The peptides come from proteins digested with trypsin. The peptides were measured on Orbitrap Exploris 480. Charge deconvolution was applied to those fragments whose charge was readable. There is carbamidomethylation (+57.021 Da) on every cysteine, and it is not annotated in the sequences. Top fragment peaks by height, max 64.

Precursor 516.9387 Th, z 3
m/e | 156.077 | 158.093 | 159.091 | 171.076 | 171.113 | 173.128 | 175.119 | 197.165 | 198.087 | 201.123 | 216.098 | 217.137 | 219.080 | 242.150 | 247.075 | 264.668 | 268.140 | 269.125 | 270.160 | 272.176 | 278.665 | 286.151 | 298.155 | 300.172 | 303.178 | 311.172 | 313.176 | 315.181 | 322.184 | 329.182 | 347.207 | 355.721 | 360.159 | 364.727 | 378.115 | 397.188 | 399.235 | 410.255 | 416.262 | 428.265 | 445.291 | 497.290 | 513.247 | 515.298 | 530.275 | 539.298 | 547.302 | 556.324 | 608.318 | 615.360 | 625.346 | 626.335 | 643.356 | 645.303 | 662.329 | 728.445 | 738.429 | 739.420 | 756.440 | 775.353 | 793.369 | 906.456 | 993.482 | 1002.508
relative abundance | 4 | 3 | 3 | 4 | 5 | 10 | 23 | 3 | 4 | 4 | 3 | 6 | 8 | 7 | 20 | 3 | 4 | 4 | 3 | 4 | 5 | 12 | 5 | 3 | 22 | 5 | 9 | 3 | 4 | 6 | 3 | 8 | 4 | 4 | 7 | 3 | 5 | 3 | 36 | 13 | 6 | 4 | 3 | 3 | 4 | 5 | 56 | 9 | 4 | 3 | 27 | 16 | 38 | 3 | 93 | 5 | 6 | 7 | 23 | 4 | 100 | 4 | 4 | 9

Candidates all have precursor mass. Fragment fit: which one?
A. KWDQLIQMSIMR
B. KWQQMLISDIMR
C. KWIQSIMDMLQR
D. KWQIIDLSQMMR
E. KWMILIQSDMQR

Answer: C

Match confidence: almost certain
Peak labels: 175.12 y1; 303.18 y2; 416.26 y3; 547.30 y4; 662.33 y5; 793.37 y6; 397.19 y6++; 906.46 y7; 993.48 y8; 315.18 b2; 158.09 b2++; 428.27 b3; 556.32 b4; 278.67 b4++; 643.36 b5; 322.18 b5++; 756.44 b6; 1002.51 b8; 286.15 y2-NH3; 399.24 y3-NH3; 530.28 y4-NH3; 645.30 y5-NH3; 775.35 y6-H2O; 298.16 b2-NH3; 410.26 b3-H2O; 539.30 b4-NH3; 625.35 b5-H2O; 626.34 b5-NH3; 313.18 b5-H2O++; 738.43 b6-H2O; 739.42 b6-NH3; 615.36 a5; 728.45 a6; 173.13 internal SI-CO; 198.09 internal QS-H2O; 201.12 internal SI; 216.10 internal QS; 219.08 internal MD-CO; 242.15 internal IQ; 247.08 internal MD; 272.18 internal WI-CO; 300.17 internal WI; 311.17 internal IQS-H2O; 329.18 internal IQS; 360.16 internal IMD; 378.12 internal MDM; 159.09 imm W